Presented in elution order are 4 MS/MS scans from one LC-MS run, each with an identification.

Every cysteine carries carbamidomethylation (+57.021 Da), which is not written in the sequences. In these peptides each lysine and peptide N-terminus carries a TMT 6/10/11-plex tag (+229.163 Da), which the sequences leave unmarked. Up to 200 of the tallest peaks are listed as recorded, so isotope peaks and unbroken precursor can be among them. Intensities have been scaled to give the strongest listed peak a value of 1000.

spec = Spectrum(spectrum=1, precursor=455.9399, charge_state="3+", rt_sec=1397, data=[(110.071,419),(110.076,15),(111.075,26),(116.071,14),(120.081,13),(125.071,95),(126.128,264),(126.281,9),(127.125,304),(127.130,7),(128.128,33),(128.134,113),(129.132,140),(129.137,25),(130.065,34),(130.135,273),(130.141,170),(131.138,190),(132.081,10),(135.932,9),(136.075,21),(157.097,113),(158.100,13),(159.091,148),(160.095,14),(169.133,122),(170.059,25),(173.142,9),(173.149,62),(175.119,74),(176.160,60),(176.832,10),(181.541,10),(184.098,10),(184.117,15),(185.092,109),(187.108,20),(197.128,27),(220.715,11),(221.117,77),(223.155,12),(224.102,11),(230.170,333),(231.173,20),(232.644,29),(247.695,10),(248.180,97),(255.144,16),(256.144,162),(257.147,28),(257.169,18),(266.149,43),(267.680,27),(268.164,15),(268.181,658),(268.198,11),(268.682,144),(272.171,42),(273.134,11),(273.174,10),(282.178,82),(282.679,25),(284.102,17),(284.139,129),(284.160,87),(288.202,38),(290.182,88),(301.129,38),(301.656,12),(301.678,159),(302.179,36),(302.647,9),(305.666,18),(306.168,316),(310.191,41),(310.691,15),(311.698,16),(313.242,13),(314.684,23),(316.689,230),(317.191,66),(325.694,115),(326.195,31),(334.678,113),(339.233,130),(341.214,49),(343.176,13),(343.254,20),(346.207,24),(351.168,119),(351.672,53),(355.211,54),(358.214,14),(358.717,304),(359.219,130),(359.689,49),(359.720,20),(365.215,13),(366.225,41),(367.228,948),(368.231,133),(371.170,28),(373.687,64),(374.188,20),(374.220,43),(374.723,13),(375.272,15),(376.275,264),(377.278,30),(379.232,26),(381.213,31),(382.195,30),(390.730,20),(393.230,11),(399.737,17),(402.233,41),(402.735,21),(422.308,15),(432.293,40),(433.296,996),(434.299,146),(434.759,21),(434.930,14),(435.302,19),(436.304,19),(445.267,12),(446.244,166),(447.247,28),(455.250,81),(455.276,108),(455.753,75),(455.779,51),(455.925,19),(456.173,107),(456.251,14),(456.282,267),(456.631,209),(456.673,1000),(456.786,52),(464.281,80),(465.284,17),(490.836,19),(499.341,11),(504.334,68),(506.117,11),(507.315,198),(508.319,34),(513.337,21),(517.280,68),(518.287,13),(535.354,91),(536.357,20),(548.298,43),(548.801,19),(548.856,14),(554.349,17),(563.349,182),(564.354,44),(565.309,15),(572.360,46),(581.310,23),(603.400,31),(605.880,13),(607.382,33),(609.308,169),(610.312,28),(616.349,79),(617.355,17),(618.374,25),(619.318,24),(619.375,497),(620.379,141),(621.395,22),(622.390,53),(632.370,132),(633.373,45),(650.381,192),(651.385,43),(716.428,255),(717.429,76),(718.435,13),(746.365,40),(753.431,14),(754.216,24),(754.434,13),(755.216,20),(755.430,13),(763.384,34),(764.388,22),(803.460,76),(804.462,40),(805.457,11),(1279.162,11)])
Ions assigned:
376.275,y1 +K
433.296,y2 +G
619.375,y3 +W
310.191,y3^2
716.428,y4 +P
358.717,y4^2
803.460,y5 +S
402.233,y5^2
367.228,b1 +H
184.117,b1^2
464.281,b2 +P
232.644,b2^2
563.349,b3 +V
282.178,b3^2
650.381,b4 +S
325.694,b4^2
374.220,b5^2 +P
301.678,y3-17^2
393.230,y5-18^2
632.370,b4-18
316.689,b4-18^2
365.215,b5-18^2
339.233,a1
535.354,a3
622.390,a4
157.097,int(SP-28)
169.133,int(PV-28)
185.092,int(SP)
187.108,int(VS)
197.128,int(PV)
256.144,int(PW-28)
266.149,int(PVS-18)
284.139,int(PW)
284.160,int(PVS)
371.170,int(SPW)
381.213,int(PVSP)
110.071,imm(H)
159.091,imm(W)
230.170,cleaved tag
126.128,reporter ion
127.125,reporter ion
127.130,reporter ion
128.128,reporter ion
128.134,reporter ion
129.132,reporter ion
129.137,reporter ion
130.135,reporter ion
130.141,reporter ion
131.138,reporter ion
111.075,imm(H) isotope
158.100,int(SP-28) isotope
160.095,imm(W) isotope
231.173,cleaved tag isotope
257.147,int(PW-28) isotope
282.679,b3^2 isotope
302.179,y3-17^2 isotope
310.691,y3^2 isotope
317.191,b4-18^2 isotope
326.195,b4^2 isotope
359.219,y4^2 isotope
359.720,y4^2 2nd isotope
368.231,b1 isotope
374.723,b5^2 isotope
377.278,y1 isotope
402.735,y5^2 isotope
434.299,y2 isotope
435.302,y2 2nd isotope
465.284,b2 isotope
536.357,a3 isotope
564.354,b3 isotope
620.379,y3 isotope
633.373,b4-18 isotope
651.385,b4 isotope
717.429,y4 isotope
718.435,y4 2nd isotope
804.462,y5 isotope
Interpretation: HPVSPWGK (confidence 0.99)
Bonds covered: 7 of 7
Residues whose order the peaks leave open: none

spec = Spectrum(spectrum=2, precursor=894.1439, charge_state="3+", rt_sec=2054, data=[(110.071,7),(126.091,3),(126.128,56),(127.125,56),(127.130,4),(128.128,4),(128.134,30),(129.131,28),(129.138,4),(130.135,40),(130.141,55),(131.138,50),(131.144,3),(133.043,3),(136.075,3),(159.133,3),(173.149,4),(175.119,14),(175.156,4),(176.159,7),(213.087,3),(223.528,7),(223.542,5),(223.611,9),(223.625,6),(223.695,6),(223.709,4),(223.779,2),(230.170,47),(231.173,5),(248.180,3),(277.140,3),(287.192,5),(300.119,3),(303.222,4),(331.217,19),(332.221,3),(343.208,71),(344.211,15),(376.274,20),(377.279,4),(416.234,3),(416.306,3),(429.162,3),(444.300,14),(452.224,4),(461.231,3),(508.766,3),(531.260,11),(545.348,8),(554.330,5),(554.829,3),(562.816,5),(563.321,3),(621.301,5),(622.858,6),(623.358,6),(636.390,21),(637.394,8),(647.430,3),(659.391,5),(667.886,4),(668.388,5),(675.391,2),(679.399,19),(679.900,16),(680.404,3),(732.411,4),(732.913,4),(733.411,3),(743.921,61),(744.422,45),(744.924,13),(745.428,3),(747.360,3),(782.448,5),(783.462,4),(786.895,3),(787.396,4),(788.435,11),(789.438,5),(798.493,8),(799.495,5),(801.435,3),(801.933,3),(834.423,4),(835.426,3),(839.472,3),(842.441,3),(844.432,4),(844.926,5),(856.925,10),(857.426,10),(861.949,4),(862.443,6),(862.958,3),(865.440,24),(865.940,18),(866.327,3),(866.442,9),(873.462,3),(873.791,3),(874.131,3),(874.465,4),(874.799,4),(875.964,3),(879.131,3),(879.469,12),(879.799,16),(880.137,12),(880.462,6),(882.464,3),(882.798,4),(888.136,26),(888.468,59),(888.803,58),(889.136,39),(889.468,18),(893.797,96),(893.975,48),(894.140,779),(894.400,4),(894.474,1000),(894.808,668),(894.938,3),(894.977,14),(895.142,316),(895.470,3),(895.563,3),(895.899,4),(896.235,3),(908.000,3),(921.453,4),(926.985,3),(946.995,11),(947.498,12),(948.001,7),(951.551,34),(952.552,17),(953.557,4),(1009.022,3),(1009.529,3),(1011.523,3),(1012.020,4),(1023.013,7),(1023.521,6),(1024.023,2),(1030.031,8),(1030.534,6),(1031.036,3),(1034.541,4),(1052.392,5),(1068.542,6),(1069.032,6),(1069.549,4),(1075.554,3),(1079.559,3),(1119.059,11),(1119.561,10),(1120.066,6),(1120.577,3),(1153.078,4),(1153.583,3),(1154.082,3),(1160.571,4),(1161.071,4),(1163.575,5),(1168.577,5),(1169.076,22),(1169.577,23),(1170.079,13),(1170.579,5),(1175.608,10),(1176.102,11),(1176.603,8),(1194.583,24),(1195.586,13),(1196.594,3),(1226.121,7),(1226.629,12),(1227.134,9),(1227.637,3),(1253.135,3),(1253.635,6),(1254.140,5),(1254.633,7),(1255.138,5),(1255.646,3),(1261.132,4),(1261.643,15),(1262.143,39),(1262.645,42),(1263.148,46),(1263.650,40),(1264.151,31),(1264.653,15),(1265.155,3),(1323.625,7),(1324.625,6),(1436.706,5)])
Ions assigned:
376.274,y1 +K
636.390,y3 +PY
783.462,y4 +F
951.551,y6 +PA
554.330,y7^2 +R
622.858,y8^2 +H
679.399,y9^2 +L
743.921,y10^2 +E
801.435,y11^2 +D
946.995,y13^2 +YQ
1011.523,y14^2 +E
1068.542,y15^2 +N
1119.059,y16^2 +T
1175.608,y17^2 +L
331.217,b1 +T
444.300,b2 +L
545.348,b3 +T
659.391,b4 +N
788.435,b5 +E
1079.559,b7 +YQ
1194.583,b8 +D
1323.625,b9 +E
1436.706,b10 +L
787.396,b11^2 +H
865.440,b12^2 +R
1023.013,b15^2 +PAF
1153.078,b17^2 +PY
856.925,b12-17^2
303.222,a1
416.306,a2
888.136,parent-18^3
888.468,parent-17^3
894.140,parent^3
110.071,imm(H)
136.075,imm(Y)
230.170,cleaved tag
126.128,reporter ion
127.125,reporter ion
127.130,reporter ion
128.128,reporter ion
128.134,reporter ion
129.131,reporter ion
129.138,reporter ion
130.135,reporter ion
130.141,reporter ion
131.138,reporter ion
131.144,reporter ion
231.173,cleaved tag isotope
332.221,b1 isotope
377.279,y1 isotope
554.829,y7^2 isotope
623.358,y8^2 isotope
637.394,y3 isotope
679.900,y9^2 isotope
680.404,y9^2 2nd isotope
744.422,y10^2 isotope
744.924,y10^2 2nd isotope
745.428,y10^2 3rd isotope
789.438,b5 isotope
801.933,y11^2 isotope
857.426,b12-17^2 isotope
865.940,b12^2 isotope
866.442,b12^2 2nd isotope
888.803,parent-17^3 isotope
889.136,parent-17^3 2nd isotope
889.468,parent-17^3 3rd isotope
894.474,parent^3 isotope
894.808,parent^3 2nd isotope
895.142,parent^3 3rd isotope
947.498,y13^2 isotope
948.001,y13^2 2nd isotope
952.552,y6 isotope
953.557,y6 2nd isotope
1012.020,y14^2 isotope
1023.521,b15^2 isotope
1024.023,b15^2 2nd isotope
1119.561,y16^2 isotope
1120.066,y16^2 2nd isotope
1153.583,b17^2 isotope
1154.082,b17^2 2nd isotope
1176.102,y17^2 isotope
1176.603,y17^2 2nd isotope
1195.586,b8 isotope
1196.594,b8 2nd isotope
1324.625,b9 isotope
Interpretation: TLTNEYQDELHRPAFPYK (confidence 0.99)
Bonds covered: 14 of 17
Residues whose order the peaks leave open: Y6-Q7, P13-A14, P16-Y17

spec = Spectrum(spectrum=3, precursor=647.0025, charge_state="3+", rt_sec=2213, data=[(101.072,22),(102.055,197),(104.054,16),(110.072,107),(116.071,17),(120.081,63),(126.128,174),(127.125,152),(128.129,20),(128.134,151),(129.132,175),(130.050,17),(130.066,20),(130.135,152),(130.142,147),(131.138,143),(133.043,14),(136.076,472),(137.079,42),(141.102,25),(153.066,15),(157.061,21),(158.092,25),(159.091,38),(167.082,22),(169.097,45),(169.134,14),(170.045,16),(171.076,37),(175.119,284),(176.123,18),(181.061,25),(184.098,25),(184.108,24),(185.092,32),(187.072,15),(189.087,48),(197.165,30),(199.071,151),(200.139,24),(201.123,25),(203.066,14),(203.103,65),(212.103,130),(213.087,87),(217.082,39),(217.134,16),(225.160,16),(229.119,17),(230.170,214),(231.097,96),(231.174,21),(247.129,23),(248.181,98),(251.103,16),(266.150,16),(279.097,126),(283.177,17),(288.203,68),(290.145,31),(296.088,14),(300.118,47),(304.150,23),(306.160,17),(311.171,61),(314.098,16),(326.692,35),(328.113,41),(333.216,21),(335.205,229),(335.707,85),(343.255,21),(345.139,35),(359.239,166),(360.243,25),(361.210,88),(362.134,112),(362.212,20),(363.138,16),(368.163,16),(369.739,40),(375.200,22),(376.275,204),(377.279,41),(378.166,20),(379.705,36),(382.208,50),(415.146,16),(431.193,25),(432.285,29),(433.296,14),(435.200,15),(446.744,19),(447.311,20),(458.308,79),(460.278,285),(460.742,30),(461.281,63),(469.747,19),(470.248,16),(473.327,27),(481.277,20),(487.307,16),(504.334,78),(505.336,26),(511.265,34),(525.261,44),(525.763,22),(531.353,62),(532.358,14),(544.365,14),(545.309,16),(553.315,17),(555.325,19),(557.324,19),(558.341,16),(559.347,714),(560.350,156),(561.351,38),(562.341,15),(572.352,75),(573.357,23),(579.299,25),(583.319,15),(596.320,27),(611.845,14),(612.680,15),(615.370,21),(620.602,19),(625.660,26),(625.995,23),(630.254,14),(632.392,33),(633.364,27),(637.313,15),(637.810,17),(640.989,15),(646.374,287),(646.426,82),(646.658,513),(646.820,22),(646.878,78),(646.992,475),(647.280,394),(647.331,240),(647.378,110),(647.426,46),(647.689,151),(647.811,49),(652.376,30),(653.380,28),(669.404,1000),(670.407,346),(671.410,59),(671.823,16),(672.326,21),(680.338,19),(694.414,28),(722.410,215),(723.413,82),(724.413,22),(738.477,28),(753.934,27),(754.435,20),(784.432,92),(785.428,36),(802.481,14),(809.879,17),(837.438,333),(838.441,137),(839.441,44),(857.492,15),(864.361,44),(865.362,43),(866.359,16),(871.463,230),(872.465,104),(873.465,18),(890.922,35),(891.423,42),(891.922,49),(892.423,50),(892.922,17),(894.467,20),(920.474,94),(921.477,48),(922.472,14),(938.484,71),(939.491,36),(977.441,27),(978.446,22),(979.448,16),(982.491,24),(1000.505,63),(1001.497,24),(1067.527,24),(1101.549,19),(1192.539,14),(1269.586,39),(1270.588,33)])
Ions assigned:
175.119,y1 +R
288.203,y2 +L
359.239,y3 +A
458.308,y4 +V
572.352,y5 +N
669.404,y6 +P
335.205,y6^2
784.432,y7 +D
871.463,y8 +S
1000.505,y9 +E
1101.549,y10 +T
361.210,b1 +M
460.278,b2 +V
559.347,b3 +V
722.410,b4 +Y
837.438,b5 +D
938.484,b6 +T
1067.527,b7 +E
1269.586,b9 +SD
158.092,y1-17
555.325,y5-17
652.376,y6-17
326.692,y6-17^2
982.491,y9-18
920.474,b6-18
333.216,a1
432.285,a2
531.353,a3
694.414,a4
640.989,parent-17^3
184.108,int(PN-28)
185.092,int(DP-28)
189.087,int(DT-28)
199.071,int(DT-18)
203.066,int(SD)
203.103,int(TE-28)
212.103,int(PN)
213.087,int(DP)
217.082,int(DT)
231.097,int(TE)
251.103,int(YD-28)
279.097,int(YD)
300.118,int(SDP)
311.171,int(PNV)
378.166,int(VYD)
382.208,int(PNVA)
102.055,imm(E)
104.054,imm(M)
136.076,imm(Y)
230.170,cleaved tag
126.128,reporter ion
127.125,reporter ion
128.129,reporter ion
128.134,reporter ion
129.132,reporter ion
130.135,reporter ion
130.142,reporter ion
131.138,reporter ion
137.079,imm(Y) isotope
176.123,y1 isotope
231.174,cleaved tag isotope
335.707,y6^2 isotope
360.243,y3 isotope
362.212,b1 isotope
461.281,b2 isotope
532.358,a3 isotope
560.350,b3 isotope
561.351,b3 2nd isotope
573.357,y5 isotope
653.380,y6-17 isotope
670.407,y6 isotope
671.410,y6 2nd isotope
723.413,b4 isotope
724.413,b4 2nd isotope
785.428,y7 isotope
838.441,b5 isotope
839.441,b5 2nd isotope
872.465,y8 isotope
873.465,y8 2nd isotope
921.477,b6-18 isotope
922.472,b6-18 2nd isotope
939.491,b6 isotope
1270.588,b9 isotope
Interpretation: MVVYDTESDPNVALR as its M+1 isotope (confidence 0.99)
Bonds covered: 14 of 14
Residues whose order the peaks leave open: none

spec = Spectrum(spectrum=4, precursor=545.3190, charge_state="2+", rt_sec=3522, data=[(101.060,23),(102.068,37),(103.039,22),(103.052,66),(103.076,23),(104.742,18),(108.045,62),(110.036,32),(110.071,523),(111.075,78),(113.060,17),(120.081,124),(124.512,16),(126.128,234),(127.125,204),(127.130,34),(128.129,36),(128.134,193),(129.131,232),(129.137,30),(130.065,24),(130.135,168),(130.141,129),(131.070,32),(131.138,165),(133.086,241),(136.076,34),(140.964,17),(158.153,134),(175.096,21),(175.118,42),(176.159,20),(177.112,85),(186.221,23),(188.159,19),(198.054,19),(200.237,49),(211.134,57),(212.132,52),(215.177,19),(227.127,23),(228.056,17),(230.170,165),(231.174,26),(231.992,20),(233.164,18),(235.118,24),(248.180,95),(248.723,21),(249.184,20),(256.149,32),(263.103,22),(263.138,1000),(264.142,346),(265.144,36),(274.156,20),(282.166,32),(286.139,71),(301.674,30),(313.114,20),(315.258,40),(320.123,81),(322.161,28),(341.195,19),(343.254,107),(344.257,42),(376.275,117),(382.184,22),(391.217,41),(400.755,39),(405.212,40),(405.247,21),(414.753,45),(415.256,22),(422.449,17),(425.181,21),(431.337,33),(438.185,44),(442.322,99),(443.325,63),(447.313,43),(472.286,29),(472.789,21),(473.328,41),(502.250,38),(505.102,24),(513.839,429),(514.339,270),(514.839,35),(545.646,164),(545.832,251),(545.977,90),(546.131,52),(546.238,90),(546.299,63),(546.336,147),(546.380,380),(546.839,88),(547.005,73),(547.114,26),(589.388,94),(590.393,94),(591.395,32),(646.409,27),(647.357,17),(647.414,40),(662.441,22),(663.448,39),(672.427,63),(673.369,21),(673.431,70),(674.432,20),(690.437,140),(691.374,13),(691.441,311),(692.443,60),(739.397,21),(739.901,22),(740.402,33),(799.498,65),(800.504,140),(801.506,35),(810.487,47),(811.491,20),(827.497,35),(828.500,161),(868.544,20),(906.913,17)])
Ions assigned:
263.138,y2 +PF
343.254,b1 +L
442.322,b2 +V
589.388,b3 +F
690.437,b4 +T
827.497,b5 +H
382.184,y3-18
672.427,b4-18
405.247,b5-18^2
315.258,a1
662.441,a4
799.498,a5
110.071,imm(H)
120.081,imm(F)
230.170,cleaved tag
126.128,reporter ion
127.125,reporter ion
127.130,reporter ion
128.129,reporter ion
128.134,reporter ion
129.131,reporter ion
129.137,reporter ion
130.135,reporter ion
130.141,reporter ion
131.138,reporter ion
111.075,imm(H) isotope
231.174,cleaved tag isotope
264.142,y2 isotope
265.144,y2 2nd isotope
344.257,b1 isotope
443.325,b2 isotope
Interpretation: LVFTHPF (confidence 0.85)
Bonds covered: 5 of 6
Residues whose order the peaks leave open: P6-F7

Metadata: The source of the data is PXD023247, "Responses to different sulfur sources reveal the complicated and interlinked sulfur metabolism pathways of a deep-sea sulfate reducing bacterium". Sample: Oceanidesulfovibrio marinus. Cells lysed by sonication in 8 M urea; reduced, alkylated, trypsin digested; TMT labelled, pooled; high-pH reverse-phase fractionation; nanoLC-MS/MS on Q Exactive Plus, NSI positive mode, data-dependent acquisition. Experimental condition: run type: fraction series; strain: CS1; material: cells. The enzyme used for digestion was trypsin. MS2 spectra: HCD, acquired on Q Exactive Plus.